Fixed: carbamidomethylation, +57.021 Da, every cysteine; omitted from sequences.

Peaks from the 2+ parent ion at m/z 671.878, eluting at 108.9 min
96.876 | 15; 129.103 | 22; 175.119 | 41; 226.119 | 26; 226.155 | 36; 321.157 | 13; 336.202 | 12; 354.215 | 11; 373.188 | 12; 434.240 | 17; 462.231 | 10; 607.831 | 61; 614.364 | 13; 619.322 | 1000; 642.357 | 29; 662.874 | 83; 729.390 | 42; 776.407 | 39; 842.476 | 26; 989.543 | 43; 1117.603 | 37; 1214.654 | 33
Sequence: KPQFLSPEQIR
How sure: 0.99
Could also be: none in contention
Modified residues: none; Intensity explained: 30%; Cleavages seen: 7 of 10
Annotation:
- 175.119: y1
- 226.155: b2
- 336.202: b3-H2O
- 354.215: b3
- 373.188: int. PQF
- 607.831: y10^2
- 614.364: b5
- 642.357: y5
- 662.874: prec-H2O^2
- 729.390: y6
- 842.476: y7
- 989.543: y8
- 1117.603: y9
- 1214.654: y10

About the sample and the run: The sample: organism: Synechococcus; treatment: cyanophage infection. The digestion used trypsin. Acquired on Q Exactive with HCD.